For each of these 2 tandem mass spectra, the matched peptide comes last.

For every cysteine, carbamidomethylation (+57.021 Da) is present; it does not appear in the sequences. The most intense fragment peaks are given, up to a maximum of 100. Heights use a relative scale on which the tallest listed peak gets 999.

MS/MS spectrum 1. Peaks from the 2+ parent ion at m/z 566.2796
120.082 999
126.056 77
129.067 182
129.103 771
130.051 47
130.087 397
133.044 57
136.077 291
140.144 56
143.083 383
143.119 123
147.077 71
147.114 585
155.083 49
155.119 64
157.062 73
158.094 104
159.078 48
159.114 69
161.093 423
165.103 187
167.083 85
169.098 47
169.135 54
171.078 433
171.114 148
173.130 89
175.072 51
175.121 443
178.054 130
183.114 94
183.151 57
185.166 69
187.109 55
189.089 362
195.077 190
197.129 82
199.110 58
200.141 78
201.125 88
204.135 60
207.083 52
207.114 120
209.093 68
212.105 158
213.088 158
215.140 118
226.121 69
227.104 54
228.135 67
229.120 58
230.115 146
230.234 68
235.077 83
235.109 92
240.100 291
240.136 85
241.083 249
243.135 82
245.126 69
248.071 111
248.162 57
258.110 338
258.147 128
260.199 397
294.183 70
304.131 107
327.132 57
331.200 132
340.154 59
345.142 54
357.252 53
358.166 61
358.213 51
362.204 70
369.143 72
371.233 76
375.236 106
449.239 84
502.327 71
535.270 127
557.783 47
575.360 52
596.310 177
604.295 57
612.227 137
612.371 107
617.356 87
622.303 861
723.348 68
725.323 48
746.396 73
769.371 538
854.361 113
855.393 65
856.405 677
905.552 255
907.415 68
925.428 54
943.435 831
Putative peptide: QEQEDLELK
ID confidence: very high, 99%
Elemental formula: C47H78N12O20; Protein's organism: Homo sapiens; Neutral mass: 1130.545 Da
Ions assigned: 147.114 -> y1, 260.199 -> y2, 502.327 -> y4, 617.356 -> y5, 746.396 -> y6, 258.110 -> b2, 129.103 -> y1-H2O, 130.087 -> y1-NH3, 371.233 -> y3-H2O, 240.100 -> b2-H2O, 241.083 -> b2-NH3, 369.143 -> b3-NH3, 612.227 -> b5-H2O, 854.361 -> b7-H2O, 230.115 -> a2

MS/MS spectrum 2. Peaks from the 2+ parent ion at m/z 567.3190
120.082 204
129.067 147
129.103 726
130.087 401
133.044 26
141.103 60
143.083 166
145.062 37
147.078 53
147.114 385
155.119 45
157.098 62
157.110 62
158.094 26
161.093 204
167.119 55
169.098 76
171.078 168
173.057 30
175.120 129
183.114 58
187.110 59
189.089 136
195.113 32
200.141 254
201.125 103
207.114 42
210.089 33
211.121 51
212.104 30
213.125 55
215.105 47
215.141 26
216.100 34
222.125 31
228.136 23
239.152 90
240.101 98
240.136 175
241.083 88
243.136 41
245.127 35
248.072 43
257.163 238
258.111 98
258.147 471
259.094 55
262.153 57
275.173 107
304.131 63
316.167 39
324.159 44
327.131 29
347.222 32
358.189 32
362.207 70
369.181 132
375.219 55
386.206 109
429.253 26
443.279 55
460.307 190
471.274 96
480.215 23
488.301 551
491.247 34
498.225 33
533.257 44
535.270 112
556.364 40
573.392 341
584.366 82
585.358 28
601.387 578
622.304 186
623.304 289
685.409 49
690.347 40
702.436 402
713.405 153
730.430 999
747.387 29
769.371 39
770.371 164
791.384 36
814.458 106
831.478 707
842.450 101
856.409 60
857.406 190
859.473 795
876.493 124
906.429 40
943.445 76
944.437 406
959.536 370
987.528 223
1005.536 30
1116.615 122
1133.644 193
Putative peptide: RAFLIEEQK
ID confidence: very high, 99%
Elemental formula: C51H84N14O15; Protein's organism: Homo sapiens; Neutral mass: 1132.623 Da
Ions assigned: 147.114 -> y1, 275.173 -> y2, 533.257 -> y4, 375.219 -> b3, 488.301 -> b4, 601.387 -> b5, 730.430 -> b6, 859.473 -> b7, 987.528 -> b8, 129.103 -> y1-H2O, 130.087 -> y1-NH3, 257.163 -> y2-H2O, 258.147 -> y2-NH3, 386.206 -> y3-H2O, 211.121 -> b2-NH3, 358.189 -> b3-NH3, 471.274 -> b4-NH3, 713.405 -> b6-NH3, 842.450 -> b7-NH3, 347.222 -> a3, 460.307 -> a4, 573.392 -> a5, 702.436 -> a6, 831.478 -> a7, 959.536 -> a8, 1133.644 -> parent, 215.141 -> int IE-CO, 240.101 -> int EQ-H2O, 241.083 -> int EE-H2O, 243.136 -> int IE, 258.111 -> int EQ, 259.094 -> int EE, 120.082 -> Imm-F

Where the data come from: Organism: Homo sapiens. Sample conditions: strain: Jurkat clone E6-1; material: cells; medium: RPMI-1640 with 10% FBS. The proteins were cleaved with trypsin. Instrument used: Q Exactive. Where isotope peaks gave a fragment's charge, it was converted to its singly charged m/z.